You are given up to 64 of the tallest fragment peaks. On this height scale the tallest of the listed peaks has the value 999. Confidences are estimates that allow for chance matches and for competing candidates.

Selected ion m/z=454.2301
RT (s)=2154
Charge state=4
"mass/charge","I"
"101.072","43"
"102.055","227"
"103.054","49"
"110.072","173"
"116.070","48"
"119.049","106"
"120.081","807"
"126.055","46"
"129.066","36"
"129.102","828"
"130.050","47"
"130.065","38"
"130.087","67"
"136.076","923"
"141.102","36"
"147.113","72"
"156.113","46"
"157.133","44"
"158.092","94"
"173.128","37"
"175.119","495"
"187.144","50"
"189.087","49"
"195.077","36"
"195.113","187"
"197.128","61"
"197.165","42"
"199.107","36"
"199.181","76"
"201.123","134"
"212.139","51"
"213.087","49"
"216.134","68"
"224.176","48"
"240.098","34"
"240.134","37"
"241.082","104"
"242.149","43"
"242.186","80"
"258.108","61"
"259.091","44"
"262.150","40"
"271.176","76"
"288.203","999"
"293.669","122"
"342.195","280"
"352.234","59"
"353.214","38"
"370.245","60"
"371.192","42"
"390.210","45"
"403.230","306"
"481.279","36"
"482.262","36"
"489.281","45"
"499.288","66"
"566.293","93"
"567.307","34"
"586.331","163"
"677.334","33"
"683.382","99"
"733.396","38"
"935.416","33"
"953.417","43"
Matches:
#1 KLQEFSKEEEYDIR [confident, 99%]
Molecular formula: C80H124N20O28 | Monoisotopic mass: 1812.8894 Da | Matched intensity: 59% | Observed mass: 1812.891 Da
Marked peaks: 101.072 -> immonium Q; 102.055 -> immonium E; 120.081 -> immonium F; 136.076 -> immonium Y; 158.092 -> y(1)-NH3; 175.119 -> y(1); 216.134 -> internal-SK; 224.176 -> b(2)-H2O; 240.098 -> internal-QE-H2O; 241.082 -> internal-EE-H2O; 242.149 -> internal-LQ; 242.186 -> b(2); 258.108 -> internal-QE; 259.091 -> internal-EE; 271.176 -> y(2)-NH3; 288.203 -> y(2); 352.234 -> b(3)-H2O; 353.214 -> b(3)-NH3; 370.245 -> b(3); 371.192 -> internal-LQE; 403.230 -> y(3); 481.279 -> b(4)-H2O; 482.262 -> b(4)-NH3; 499.288 -> b(4); 566.293 -> y(4); 935.416 -> y(7)-H2O; 953.417 -> y(7)

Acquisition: Sample species: Homo sapiens. Experimental condition: strain: HUVEC (primary human umbilical vein endothelial cells); material: endothelial cells; treatment: interleukin 1-beta; extract: cytoplasmic fraction; method: Q Exactive, data-dependent acquisition, label-free. Enzyme: trypsin. Fragmentation | HCD.